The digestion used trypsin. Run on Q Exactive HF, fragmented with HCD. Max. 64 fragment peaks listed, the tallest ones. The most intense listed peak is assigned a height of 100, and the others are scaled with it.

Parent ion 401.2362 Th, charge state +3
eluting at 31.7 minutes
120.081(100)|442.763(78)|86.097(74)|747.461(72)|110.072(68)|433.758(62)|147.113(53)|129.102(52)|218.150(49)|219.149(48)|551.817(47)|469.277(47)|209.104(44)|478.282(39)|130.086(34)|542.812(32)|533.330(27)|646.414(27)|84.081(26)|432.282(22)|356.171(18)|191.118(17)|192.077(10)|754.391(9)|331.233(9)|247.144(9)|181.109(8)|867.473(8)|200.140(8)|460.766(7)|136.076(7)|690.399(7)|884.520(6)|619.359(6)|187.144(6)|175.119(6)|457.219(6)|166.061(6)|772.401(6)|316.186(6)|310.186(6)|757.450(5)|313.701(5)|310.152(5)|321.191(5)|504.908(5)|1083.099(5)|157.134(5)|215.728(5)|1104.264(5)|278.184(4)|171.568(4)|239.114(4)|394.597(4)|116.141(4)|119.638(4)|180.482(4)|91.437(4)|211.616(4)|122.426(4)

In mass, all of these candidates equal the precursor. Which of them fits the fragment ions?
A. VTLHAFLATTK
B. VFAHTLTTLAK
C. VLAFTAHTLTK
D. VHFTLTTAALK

Answer: B

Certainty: very strong
Fragment matches:
* 84.081 = K-NH3 immonium
* 86.097 = L/I immonium
* 110.072 = H immonium
* 120.081 = F immonium
* 129.102 = y1-H2O
* 130.086 = y1-NH3
* 147.113 = y1
* 181.109 = int. AH-CO
* 200.140 = y2-H2O
* 209.104 = int. AH
* 218.150 = y2
* 219.149 = a2
* 239.114 = int. HT
* 247.144 = b2
* 310.152 = int. AHT
* 316.186 = int. TLT
* 331.233 = y3
* 356.171 = int. FAH
* 432.282 = y4
* 433.758 = y8-H2O 2+
* 442.763 = y8 2+
* 457.219 = int. FAHT
* 469.277 = y9-H2O 2+
* 478.282 = y9 2+
* 533.330 = y5
* 542.812 = y10-H2O 2+
* 551.817 = y10 2+
* 646.414 = y6
* 747.461 = y7
* 884.520 = y8